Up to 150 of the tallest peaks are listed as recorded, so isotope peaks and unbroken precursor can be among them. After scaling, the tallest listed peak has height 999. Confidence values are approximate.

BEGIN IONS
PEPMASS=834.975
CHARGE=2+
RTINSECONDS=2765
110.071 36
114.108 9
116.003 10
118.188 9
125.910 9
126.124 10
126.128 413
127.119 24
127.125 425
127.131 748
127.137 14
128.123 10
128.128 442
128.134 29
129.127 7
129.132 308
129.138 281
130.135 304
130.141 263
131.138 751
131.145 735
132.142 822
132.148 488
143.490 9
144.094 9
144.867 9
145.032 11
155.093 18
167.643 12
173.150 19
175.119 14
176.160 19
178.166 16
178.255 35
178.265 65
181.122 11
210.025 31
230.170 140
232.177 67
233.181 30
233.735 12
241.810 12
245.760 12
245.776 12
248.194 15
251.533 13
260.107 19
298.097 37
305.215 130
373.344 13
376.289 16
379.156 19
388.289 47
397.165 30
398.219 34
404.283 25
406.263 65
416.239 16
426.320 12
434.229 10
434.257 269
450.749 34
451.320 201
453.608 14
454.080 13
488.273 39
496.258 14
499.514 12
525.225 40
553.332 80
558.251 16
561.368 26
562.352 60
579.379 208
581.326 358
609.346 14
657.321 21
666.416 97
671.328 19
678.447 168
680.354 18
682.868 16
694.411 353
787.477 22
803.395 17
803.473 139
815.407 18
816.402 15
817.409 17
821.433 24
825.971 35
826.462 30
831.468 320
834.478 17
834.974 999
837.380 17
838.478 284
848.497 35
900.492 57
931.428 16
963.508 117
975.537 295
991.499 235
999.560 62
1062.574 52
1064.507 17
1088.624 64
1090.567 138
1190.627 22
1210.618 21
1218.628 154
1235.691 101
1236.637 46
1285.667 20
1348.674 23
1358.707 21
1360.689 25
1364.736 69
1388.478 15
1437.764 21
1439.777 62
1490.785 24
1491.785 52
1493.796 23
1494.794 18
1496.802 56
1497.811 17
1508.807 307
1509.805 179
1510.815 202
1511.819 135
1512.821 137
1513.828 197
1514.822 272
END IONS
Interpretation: [+304.2071]-EFLHC[+57.0215]VQK[+304.2071]
Conf.: 99%
Other contenders: n/a
Mods: a TMTpro tag on the N-terminus, carbamidomethylation on C5 and a TMTpro tag on K8; Formula: C63[13C]14H123N15[15N]4O19S; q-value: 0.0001; Residues the ladder does not order: none
Fragment matches: H immonium 110.071; reporter ion 126.124; reporter ion 126.128; reporter ion 127.119; reporter ion 127.125; reporter ion 127.131; reporter ion 127.137; reporter ion 128.123; reporter ion 128.128; reporter ion 128.134; reporter ion 129.127; reporter ion 129.132; reporter ion 129.138; reporter ion 130.135; reporter ion 130.141; reporter ion 131.138; reporter ion 131.145; reporter ion 132.142; reporter ion 132.148; internal C[+57.0215]V 260.107; internal HC[+57.0215] 298.097; whole tag 305.215; internal HC[+57.0215]V 397.165; internal FLH 398.219; a1 406.263; b4++ 416.239; b1 434.257; y1 451.320; y5++ 488.273; b5++ 496.258; internal HC[+57.0215]VQ 525.225; a2 553.332; internal FLHC[+57.0215] 558.251; y2-H2O 561.368; y2-NH3 562.352; y2 579.379; b2 581.326; a3 666.416; y3 678.447; b3 694.411; a4 803.473; precursor-H2O++ 825.971; b4 831.468; precursor++ 834.974; y4 838.478; a5 963.508; y5 975.537; b5 991.499; a6 1062.574; y6 1088.624; b6 1090.567; a7 1190.627; b7 1218.628; y7 1235.691

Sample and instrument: The sample analysed here came from Mus musculus. The sample: material: heart. The protein sample was treated with trypsin for digestion. Acquisition details: instrument Orbitrap Fusion Lumos, fragmentation HCD.